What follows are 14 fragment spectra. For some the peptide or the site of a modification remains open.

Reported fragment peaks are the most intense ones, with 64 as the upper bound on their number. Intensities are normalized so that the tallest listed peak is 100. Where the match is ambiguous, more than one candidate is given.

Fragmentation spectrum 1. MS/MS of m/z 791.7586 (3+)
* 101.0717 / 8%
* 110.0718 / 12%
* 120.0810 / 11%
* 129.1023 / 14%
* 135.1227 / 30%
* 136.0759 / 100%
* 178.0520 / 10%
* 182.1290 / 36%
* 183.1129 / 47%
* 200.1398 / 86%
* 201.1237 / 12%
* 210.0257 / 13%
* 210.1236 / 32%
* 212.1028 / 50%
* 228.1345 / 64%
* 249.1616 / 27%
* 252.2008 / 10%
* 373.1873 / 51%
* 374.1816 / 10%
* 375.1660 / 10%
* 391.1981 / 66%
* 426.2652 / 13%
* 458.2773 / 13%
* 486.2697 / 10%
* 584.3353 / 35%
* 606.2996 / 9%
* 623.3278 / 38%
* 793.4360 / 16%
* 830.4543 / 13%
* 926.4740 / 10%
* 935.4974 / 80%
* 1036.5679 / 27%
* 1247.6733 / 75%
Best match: QVYIPNYNK[Label:13C(6)]PNPNQISASSVK[Label:13C(6)]
Estimated confidence: 90%
Chemical formula: C93[13C]12H165N29O33
Monoisotopic mass: 2372.2527 Da
Precursor mass error: +0.5 ppm
Cleavages seen: 8 of 20
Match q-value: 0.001
Organism: Mus musculus
Peaks accounted for:
252.2008: y2
426.2652: y4
584.3353: y6
1036.5679: y10
1247.6733: y12
935.4974: y17 2+
228.1345: b2
391.1981: b3
135.1227: y1-H2O
210.1236: b2-H2O
373.1873: b3-H2O
486.2697: b4-H2O
101.0717: a1
200.1398: a2
183.1129: internal IS-H2O
201.1237: internal IS
212.1028: internal PN
375.1660: internal PNY
623.3278: internal PNYNK[Label:13C(6)]
136.0759: imm Y

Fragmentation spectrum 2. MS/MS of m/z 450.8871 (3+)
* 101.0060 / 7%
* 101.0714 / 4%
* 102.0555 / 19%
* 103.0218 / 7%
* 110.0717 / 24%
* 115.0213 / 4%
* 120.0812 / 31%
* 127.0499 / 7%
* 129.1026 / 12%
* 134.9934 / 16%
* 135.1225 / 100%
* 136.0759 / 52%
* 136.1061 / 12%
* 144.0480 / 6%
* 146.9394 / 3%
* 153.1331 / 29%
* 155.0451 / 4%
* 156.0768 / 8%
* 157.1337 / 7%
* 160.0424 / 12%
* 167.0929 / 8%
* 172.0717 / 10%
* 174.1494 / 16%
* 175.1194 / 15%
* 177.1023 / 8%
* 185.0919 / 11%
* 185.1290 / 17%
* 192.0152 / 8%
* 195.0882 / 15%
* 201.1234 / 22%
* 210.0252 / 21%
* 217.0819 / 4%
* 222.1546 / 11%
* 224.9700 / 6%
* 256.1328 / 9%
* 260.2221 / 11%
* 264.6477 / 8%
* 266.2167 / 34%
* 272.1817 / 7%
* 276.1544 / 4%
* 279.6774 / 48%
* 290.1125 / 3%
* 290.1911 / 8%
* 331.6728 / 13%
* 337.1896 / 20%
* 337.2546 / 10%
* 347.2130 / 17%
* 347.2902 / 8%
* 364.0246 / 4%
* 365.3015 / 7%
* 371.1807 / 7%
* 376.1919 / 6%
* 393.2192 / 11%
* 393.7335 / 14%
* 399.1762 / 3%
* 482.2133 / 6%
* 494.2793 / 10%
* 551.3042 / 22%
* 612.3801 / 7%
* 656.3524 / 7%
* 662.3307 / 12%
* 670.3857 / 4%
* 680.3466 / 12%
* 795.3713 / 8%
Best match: SK[Label:13C(6)]GNYDEGFGHK[Label:13C(6)]
Estimated confidence: 99%
Chemical formula: C46[13C]12H83N17O20
Monoisotopic mass: 1349.6403 Da
Precursor mass error: -0.6 ppm
Cleavages seen: 9 of 11
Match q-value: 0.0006
Peaks accounted for:
153.1331: y1
290.1911: y2
347.2130: y3
494.2793: y4
551.3042: y5
276.1544: y5 2+
680.3466: y6
795.3713: y7
222.1546: b2
393.2192: b4
135.1225: y1-H2O
136.1061: y1-NH3
272.1817: y2-H2O
662.3307: y6-H2O
331.6728: y6-H2O 2+
376.1919: b4-NH3
399.1762: internal GFGH
102.0555: imm E
110.0717: imm H
120.0812: imm F
136.0759: imm Y

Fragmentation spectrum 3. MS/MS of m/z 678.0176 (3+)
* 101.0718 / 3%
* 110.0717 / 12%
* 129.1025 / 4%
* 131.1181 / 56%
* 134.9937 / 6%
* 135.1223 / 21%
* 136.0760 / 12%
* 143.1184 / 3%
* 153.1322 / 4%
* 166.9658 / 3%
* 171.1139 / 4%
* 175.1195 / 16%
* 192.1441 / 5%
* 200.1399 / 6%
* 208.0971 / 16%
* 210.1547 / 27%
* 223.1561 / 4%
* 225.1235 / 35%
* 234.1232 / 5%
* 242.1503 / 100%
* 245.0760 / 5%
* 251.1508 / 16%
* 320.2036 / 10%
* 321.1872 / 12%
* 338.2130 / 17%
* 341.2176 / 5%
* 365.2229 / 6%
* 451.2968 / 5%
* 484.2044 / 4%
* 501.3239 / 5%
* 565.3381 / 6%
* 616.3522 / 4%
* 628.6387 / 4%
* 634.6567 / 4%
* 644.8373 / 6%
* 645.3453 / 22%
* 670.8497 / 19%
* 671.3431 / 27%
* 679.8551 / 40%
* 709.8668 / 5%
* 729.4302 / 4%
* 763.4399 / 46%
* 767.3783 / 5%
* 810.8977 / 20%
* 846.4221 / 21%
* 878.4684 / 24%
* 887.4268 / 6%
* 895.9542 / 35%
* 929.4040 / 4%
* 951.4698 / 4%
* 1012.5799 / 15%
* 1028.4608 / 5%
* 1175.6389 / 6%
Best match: LQVASDENYK[Label:13C(6)]DPTNLQGK[Label:13C(6)]
Estimated confidence: 99%
Chemical formula: C74[13C]12H138N24O32
Monoisotopic mass: 2031.0312 Da
Precursor mass error: -0.1 ppm
Cleavages seen: 15 of 17
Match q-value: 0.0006
Organism: Mus musculus
Peaks accounted for:
153.1322: y1
210.1547: y2
338.2130: y3
451.2968: y4
565.3381: y5
763.4399: y7
878.4684: y8
1012.5799: y9
1175.6389: y10
645.3453: y11 2+
709.8668: y12 2+
767.3783: y13 2+
810.8977: y14 2+
846.4221: y15 2+
895.9542: y16 2+
242.1503: b2
341.2176: b3
135.1223: y1-H2O
192.1441: y2-H2O
320.2036: y3-H2O
321.1872: y3-NH3
887.4268: y16-NH3 2+
951.4698: y17-NH3 2+
225.1235: b2-NH3
143.1184: internal VA-CO
171.1139: internal VA
245.0760: internal DE
101.0718: imm Q
136.0760: imm Y

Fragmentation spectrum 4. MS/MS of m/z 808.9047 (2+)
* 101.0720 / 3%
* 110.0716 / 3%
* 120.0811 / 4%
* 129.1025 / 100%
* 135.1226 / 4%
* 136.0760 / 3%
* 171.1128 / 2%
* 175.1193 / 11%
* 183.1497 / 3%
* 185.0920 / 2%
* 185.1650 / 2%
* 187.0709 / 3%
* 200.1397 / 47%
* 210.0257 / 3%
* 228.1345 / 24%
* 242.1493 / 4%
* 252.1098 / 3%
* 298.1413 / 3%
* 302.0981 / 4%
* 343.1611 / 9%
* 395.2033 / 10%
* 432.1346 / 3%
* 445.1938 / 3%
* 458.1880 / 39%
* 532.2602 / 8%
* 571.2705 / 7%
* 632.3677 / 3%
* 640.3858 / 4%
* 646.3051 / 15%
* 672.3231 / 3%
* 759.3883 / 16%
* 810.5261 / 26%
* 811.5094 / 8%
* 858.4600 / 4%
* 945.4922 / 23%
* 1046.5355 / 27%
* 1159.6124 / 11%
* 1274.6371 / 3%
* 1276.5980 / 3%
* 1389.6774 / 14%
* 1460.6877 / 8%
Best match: [Carbamidomethyl]-VADDLTSVINHGYR
Estimated confidence: 70%
Peaks accounted for:
175.1193: y1
395.2033: y3
532.2602: y4
646.3051: y5
759.3883: y6
858.4600: y7
945.4922: y8
1046.5355: y9
1159.6124: y10
1274.6371: y11
1389.6774: y12
228.1345: b2
343.1611: b3
458.1880: b4
571.2705: b5
672.3231: b6
129.1025: a1
200.1397: a2
187.0709: internal AD
252.1098: internal NH
302.0981: internal ADD
445.1938: internal DDLT
110.0716: imm H
136.0760: imm Y

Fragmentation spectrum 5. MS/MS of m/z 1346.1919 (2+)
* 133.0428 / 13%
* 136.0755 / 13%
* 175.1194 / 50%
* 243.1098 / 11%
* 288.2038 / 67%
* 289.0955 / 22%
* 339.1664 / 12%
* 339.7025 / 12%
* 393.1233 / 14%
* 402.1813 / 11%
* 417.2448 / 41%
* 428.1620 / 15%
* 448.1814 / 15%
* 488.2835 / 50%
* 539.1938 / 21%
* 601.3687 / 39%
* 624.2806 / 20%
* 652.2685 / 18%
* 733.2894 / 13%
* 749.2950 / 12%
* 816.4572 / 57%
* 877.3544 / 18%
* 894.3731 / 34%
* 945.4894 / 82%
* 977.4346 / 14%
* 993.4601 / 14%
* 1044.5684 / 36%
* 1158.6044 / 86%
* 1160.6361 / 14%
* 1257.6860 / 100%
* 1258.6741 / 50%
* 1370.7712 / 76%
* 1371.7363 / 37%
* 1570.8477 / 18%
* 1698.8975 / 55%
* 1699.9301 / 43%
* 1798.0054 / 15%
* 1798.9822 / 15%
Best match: RYSSQLAQMQGLIGNVESQLAEIR
Estimated confidence: 90%
Chemical formula: C114H191N35O38S
Monoisotopic mass: 2690.3810 Da
Precursor mass error: -4.4 ppm
Cleavages seen: 9 of 23
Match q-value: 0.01
Peaks accounted for:
175.1194: y1
288.2038: y2
417.2448: y3
488.2835: y4
601.3687: y5
816.4572: y7
945.4894: y8
1044.5684: y9
1158.6044: y10
136.0755: imm Y

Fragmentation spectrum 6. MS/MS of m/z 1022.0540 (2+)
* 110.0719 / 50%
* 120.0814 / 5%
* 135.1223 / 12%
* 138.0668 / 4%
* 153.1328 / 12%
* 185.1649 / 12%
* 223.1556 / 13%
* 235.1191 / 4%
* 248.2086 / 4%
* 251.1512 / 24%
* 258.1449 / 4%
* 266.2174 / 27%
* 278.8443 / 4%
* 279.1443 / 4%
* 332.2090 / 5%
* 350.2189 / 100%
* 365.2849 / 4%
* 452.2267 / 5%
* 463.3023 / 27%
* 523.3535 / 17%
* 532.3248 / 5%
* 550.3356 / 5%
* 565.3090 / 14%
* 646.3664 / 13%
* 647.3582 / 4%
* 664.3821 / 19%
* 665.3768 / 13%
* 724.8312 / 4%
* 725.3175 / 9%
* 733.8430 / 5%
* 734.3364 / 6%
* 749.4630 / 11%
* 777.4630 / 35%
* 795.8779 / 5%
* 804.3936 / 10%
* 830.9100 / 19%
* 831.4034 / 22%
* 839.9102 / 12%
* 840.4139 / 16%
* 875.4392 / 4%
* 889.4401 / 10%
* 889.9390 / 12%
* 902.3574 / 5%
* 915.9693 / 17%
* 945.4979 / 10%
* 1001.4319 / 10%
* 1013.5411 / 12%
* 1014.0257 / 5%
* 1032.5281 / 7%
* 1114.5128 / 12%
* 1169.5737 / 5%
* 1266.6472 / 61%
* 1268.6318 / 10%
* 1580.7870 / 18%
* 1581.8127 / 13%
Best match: VIHLSNLPHSGYSDSAVLK[Label:13C(6)]
Estimated confidence: 99%
Chemical formula: C85[13C]6H145N25O28
Monoisotopic mass: 2042.0892 Da
Precursor mass error: +2.1 ppm
Cleavages seen: 14 of 18
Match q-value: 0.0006
Peaks accounted for:
153.1328: y1
266.2174: y2
365.2849: y3
523.3535: y5
945.4979: y9
1032.5281: y10
1169.5737: y11
1266.6472: y12
1580.7870: y15
915.9693: y17 2+
350.2189: b3
463.3023: b4
550.3356: b5
664.3821: b6
777.4630: b7
804.3936: b15 2+
839.9102: b16 2+
889.4401: b17 2+
135.1223: y1-H2O
248.2086: y2-H2O
332.2090: b3-H2O
532.3248: b5-H2O
646.3664: b6-H2O
647.3582: b6-NH3
795.8779: b15-NH3 2+
830.9100: b16-H2O 2+
831.4034: b16-NH3 2+
185.1649: a2
749.4630: a7
1013.5411: precursor-NH3 2+
223.1556: internal IH-CO
235.1191: internal PH
251.1512: internal IH
258.1449: internal SAV
452.2267: internal HLSN
110.0719: imm H
840.4139: b16 2+ 13C
889.9390: b17 2+ 13C

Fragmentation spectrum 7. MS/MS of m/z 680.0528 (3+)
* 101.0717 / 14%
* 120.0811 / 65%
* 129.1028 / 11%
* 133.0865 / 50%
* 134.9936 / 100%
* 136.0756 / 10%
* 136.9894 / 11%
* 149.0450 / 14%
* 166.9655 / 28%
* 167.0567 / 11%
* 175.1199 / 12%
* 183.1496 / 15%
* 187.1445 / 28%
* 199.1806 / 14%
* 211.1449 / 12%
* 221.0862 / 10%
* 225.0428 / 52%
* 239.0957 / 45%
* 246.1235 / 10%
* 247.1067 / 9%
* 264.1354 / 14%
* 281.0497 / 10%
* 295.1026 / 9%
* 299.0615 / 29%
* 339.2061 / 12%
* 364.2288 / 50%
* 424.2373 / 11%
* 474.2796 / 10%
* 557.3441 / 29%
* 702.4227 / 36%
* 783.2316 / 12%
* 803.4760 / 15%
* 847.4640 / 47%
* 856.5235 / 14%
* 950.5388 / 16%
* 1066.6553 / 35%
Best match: FPK[Label:13C(6)]PELEIQFTPLQPNK[Label:13C(6)]
Estimated confidence: 90%
Chemical formula: C84[13C]12H148N22O26
Monoisotopic mass: 2037.1338 Da
Precursor mass error: +1.4 ppm
Cleavages seen: 5 of 16
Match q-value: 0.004
Organism: Mus musculus
Peaks accounted for:
364.2288: y3
702.4227: y6
803.4760: y7
950.5388: y8
847.4640: b7
424.2373: b7 2+
474.2796: y4-H2O
101.0717: imm Q
120.0811: imm F

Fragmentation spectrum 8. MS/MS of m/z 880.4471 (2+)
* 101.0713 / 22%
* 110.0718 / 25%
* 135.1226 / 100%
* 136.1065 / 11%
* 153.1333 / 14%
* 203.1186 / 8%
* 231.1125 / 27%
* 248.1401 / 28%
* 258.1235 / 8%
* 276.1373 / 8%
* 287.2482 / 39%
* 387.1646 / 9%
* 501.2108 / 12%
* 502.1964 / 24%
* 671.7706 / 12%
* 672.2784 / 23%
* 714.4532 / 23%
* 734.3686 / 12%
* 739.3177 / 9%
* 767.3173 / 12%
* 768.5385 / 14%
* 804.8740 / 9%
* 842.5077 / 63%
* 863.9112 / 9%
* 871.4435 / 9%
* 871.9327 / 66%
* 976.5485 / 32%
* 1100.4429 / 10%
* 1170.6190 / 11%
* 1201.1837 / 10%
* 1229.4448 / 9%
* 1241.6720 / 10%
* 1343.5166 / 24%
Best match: QFQDAGHFDAENIK[Label:13C(6)]K[Label:13C(6)]
Estimated confidence: 99%
Chemical formula: C65[13C]12H114N22O25
Monoisotopic mass: 1758.8728 Da
Precursor mass error: +3.9 ppm
Cleavages seen: 7 of 14
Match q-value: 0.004
Organism: Mus musculus
Peaks accounted for:
153.1333: y1
287.2482: y2
714.4532: y6
976.5485: y8
1170.6190: y10
1241.6720: y11
276.1373: b2
135.1226: y1-H2O
136.1065: y1-NH3
734.3686: y13-NH3 2+
258.1235: b2-H2O
387.1646: b3-NH3
501.2108: b4-H2O
502.1964: b4-NH3
767.3173: b7-NH3
1100.4429: b10-NH3
1343.5166: b12-NH3
671.7706: b12-H2O 2+
672.2784: b12-NH3 2+
101.0713: a1
248.1401: a2
871.4435: precursor-H2O 2+
871.9327: precursor-NH3 2+
110.0718: imm H

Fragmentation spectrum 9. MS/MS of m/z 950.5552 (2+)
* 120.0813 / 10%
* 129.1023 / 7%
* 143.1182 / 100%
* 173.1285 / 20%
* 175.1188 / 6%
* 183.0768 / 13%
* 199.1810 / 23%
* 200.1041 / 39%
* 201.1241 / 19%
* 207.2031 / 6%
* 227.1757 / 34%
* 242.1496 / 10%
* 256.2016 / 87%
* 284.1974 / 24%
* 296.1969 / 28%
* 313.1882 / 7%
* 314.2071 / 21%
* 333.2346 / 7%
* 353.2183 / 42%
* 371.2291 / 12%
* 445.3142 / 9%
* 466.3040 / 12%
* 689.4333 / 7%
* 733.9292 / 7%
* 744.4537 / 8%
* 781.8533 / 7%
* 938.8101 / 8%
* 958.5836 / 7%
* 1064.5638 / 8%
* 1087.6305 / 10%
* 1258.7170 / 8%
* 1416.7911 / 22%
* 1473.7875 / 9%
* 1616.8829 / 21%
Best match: ILSISADIETIGEILK[Carbamidomethyl]K
Estimated confidence: 30%
Peaks accounted for:
445.3142: y3
744.4537: y6
958.5836: y8
1087.6305: y9
1473.7875: y13
227.1757: b2
314.2071: b3
129.1023: y1-H2O
296.1969: b3-H2O
199.1810: a2

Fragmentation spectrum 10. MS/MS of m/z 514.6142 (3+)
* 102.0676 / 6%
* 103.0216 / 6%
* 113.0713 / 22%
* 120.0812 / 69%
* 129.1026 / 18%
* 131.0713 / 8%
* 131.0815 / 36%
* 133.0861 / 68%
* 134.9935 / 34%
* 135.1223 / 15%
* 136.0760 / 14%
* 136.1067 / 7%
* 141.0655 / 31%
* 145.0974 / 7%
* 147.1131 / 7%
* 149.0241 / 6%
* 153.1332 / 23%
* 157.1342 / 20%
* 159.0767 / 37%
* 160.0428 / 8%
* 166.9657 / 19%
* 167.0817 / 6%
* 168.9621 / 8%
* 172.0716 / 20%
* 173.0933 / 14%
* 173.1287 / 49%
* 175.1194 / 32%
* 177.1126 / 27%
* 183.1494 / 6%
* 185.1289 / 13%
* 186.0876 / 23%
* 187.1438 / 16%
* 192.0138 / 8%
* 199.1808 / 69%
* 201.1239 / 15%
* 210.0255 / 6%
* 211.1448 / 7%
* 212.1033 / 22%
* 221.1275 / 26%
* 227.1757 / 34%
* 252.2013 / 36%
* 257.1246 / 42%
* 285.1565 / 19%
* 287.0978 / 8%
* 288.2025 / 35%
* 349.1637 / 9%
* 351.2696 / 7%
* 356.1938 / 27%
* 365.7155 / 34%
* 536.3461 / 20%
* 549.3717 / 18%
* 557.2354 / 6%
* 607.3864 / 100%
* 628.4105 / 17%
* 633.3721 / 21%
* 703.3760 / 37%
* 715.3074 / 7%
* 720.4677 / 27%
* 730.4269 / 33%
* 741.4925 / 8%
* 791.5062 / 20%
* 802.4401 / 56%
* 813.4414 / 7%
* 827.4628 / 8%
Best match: GTATFDGTAIANAVVK[Label:13C(6)]
Estimated confidence: 99%
Chemical formula: C61[13C]6H110N18O23
Monoisotopic mass: 1540.8193 Da
Precursor mass error: +1.0 ppm
Cleavages seen: 8 of 15
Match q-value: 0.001
Organism: Mus musculus
Peaks accounted for:
153.1332: y1
252.2013: y2
351.2696: y3
536.3461: y5
607.3864: y6
720.4677: y7
791.5062: y8
159.0767: b2
135.1223: y1-H2O
136.1067: y1-NH3
141.0655: b2-H2O
212.1033: b3-H2O
131.0815: a2
257.1246: internal ANA
285.1565: internal NAV
356.1938: internal ANAV
120.0812: imm F

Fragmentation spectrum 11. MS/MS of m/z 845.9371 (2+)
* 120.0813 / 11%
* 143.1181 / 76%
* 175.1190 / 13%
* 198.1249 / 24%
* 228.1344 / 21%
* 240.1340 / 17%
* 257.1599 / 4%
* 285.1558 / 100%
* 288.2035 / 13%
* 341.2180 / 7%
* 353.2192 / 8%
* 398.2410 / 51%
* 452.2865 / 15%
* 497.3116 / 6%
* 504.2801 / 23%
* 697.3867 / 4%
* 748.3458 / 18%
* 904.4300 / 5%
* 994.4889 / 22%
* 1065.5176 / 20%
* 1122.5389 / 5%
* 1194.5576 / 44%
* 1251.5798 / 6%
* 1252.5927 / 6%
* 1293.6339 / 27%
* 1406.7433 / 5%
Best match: [Carbamidomethyl]-LNLVEAFVEDSELR
Estimated confidence: 70%
Peaks accounted for:
175.1190: y1
288.2035: y2
504.2801: y4
748.3458: y6
994.4889: y8
1065.5176: y9
1194.5576: y10
1293.6339: y11
1406.7433: y12
285.1558: b2
398.2410: b3
497.3116: b4
697.3867: b6
143.1181: a1
257.1599: a2
228.1344: internal NL
120.0813: imm F

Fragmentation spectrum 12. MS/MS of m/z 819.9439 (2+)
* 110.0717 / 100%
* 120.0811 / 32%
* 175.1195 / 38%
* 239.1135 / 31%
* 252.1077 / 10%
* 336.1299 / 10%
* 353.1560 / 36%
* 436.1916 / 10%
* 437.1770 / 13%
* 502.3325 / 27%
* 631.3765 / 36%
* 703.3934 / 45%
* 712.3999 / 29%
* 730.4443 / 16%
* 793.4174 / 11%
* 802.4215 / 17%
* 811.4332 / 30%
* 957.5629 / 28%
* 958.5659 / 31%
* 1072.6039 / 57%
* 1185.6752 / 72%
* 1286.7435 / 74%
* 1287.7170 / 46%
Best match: TNHTLN[Deamidated]NLVETLLR
Estimated confidence: 70%
Other candidates: TNHTLNN[Deamidated]LVETLLR (25%)
The fragments leave the site open.
Organism: Mus musculus
Peaks accounted for (best match):
175.1195: y1
502.3325: y4
631.3765: y5
730.4443: y6
957.5629: y8
1072.6039: y9
1185.6752: y10
1286.7435: y11
712.3999: y12 2+
353.1560: b3
703.3934: y12-H2O 2+
336.1299: b3-NH3
436.1916: b4-H2O
437.1770: b4-NH3
811.4332: precursor-NH3 2+
239.1135: internal HT
252.1077: internal NH
110.0717: imm H
958.5659: y8 13C

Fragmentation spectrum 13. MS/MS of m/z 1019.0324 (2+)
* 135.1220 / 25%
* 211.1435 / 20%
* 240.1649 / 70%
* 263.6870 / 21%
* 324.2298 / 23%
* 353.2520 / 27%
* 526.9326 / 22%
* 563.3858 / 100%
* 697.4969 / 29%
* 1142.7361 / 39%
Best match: DGIDDESYGQIFK[Label:13C(6)]PIISK[Label:13C(6)]
Estimated confidence: 90%
Chemical formula: C79[13C]12H141N21O31
Monoisotopic mass: 2036.0505 Da
Precursor mass error: -0.1 ppm
Cleavages seen: 5 of 17
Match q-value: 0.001
Organism: Mus musculus
Peaks accounted for:
240.1649: y2
353.2520: y3
563.3858: y5
697.4969: y6
1142.7361: y10
135.1220: y1-H2O
211.1435: internal PI
324.2298: internal PII

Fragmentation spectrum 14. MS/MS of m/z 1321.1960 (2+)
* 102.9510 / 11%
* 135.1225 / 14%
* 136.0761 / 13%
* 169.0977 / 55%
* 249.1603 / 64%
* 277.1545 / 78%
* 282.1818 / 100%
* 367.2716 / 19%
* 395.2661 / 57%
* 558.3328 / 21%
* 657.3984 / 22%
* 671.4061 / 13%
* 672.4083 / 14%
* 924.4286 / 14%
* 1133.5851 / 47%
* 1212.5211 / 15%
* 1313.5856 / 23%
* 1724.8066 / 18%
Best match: IYVPALIFGQLLTSSNYDDDEK[Label:13C(6)]K[Label:13C(6)]
Estimated confidence: 90%
Chemical formula: C108[13C]12H185N27O39
Monoisotopic mass: 2640.3726 Da
Precursor mass error: +1.9 ppm
Cleavages seen: 7 of 22
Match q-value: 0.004
Organism: Mus musculus
Peaks accounted for:
924.4286: y7
1212.5211: y10
1313.5856: y11
1724.8066: y15
1133.5851: y20 2+
277.1545: b2
657.3984: b6
135.1225: y1-H2O
249.1603: a2
169.0977: internal PA
282.1818: internal PAL
395.2661: internal PALI
136.0761: imm Y

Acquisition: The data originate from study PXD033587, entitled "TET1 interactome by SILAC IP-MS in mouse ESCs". This sample is of Mus musculus origin. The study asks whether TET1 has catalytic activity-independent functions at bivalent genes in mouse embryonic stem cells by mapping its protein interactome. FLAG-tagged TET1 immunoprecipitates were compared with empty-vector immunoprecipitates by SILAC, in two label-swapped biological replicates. Conditions of this sample: material: embryonic stem cells; silac mix: Tet1 FLAG IP (light) vs empty vector IP (heavy). Proteolytic enzyme: trypsin. Acquisition: HCD on LTQ Orbitrap Velos.